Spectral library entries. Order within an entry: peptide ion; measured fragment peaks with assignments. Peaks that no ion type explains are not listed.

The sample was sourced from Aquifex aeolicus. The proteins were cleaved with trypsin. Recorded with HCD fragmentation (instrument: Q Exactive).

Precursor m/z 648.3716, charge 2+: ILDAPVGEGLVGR
158.092=19.27 "y1-NH3"
169.133=6.08 "int. PV-CO"
175.119=3.44 "y1"
197.128=4.74 "int. PV"
199.180=38.55 "a2"
201.122=1.73 "int. LD-CO"
227.175=18.82 "b2"
229.117=5.18 "int. LD"
232.140=5.16 "y2"
284.124=1.96 "int. DAP"
300.155=8.55 "int. LDA"
331.207=2.41 "y3"
342.202=39.92 "b3"
383.191=2.43 "int. DAPV"
385.245=4.09 "a4"
413.239=4.39 "b4"
477.773=5.17 "y10++"
501.314=10.65 "y5"
630.362=3.35 "y6"
669.362=1.44 "y7-H2O"
687.377=25.34 "y7"
786.445=12.24 "y8"
866.475=2.69 "y9-NH3"
883.498=100.00 "y9"
954.536=21.55 "y10"
1051.549=1.98 "y11-H2O"
1052.537=2.00 "y11-NH3"
1069.562=56.49 "y11"
1182.644=7.46 "y12"
Conf.: firm

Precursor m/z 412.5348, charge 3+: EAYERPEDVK
173.092=16.49 "a2"
183.076=22.49 "b2-H2O"
228.170=13.72 "y2-H2O"
246.181=100.00 "y2"
345.841=13.56 "y8+++"
427.724=15.28 "y7-H2O++"
436.726=40.70 "y7++"
518.259=38.11 "y8++"
553.779=12.23 "y9++"
587.310=11.00 "y5"
Conf.: firm

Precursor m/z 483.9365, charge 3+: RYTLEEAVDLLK
171.113=4.61 "int. AV"
201.123=9.04 "int. DL-CO"
215.103=4.86 "int. VD"
229.118=10.99 "int. DL"
241.082=11.21 "int. EE-H2O"
242.186=3.74 "y2-H2O"
243.133=3.87 "int. LE"
259.092=7.29 "int. EE"
260.197=27.44 "y2"
286.140=15.61 "int. AVD"
320.172=14.09 "b2"
328.186=15.41 "int. VDL"
373.281=24.30 "y3"
393.224=14.18 "a3"
399.224=11.21 "int. AVDL"
403.209=14.76 "b3-H2O"
415.182=5.83 "int. EAVD"
421.219=81.74 "b3"
429.198=4.76 "int. EEAV"
488.308=60.16 "y4"
506.309=42.09 "a4"
534.305=100.00 "b4"
587.376=46.34 "y5"
635.352=19.46 "a5"
658.413=51.07 "y6"
663.346=82.03 "b5"
764.393=11.62 "a6"
769.446=12.23 "y7-H2O"
787.455=42.14 "y7"
792.388=47.46 "b6"
835.427=4.20 "a7"
863.425=13.76 "b7"
898.487=8.63 "y8-H2O"
916.497=10.13 "y8"
1077.520=3.96 "b9"
Conf.: firm

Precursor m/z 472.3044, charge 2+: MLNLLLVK
199.180=13.32 "int. LL-CO"
200.139=12.03 "int. LN-CO"
217.137=100.00 "a2"
227.175=17.60 "int. LL"
228.134=23.99 "int. LN"
245.132=16.21 "b2"
246.182=14.69 "y2"
341.218=46.48 "int. LNL"
359.265=18.93 "y3"
454.303=26.73 "int. LNLL"
585.432=11.87 "y5"
699.474=57.71 "y6"
812.561=41.65 "y7"
Conf.: firm

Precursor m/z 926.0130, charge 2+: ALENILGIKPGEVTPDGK
185.128=28.26 "b2"
204.134=54.53 "y2"
341.219=18.43 "int. NIL"
357.176=15.53 "int. LEN"
416.214=100.00 "y4"
428.215=47.54 "b4"
513.308=34.71 "a5"
517.266=16.71 "y5"
524.271=19.64 "b5-NH3"
541.301=47.86 "b5"
694.380=22.71 "b7-NH3"
711.414=19.50 "b7"
769.435=15.87 "y15++"
833.955=35.27 "y16++"
899.444=87.97 "y9"
1027.545=46.88 "y10"
1197.649=92.60 "y12"
1310.735=51.61 "y13"
1418.791=21.35 "b14-NH3"
1435.810=25.56 "b14"
1647.881=23.64 "b16"
Conf.: firm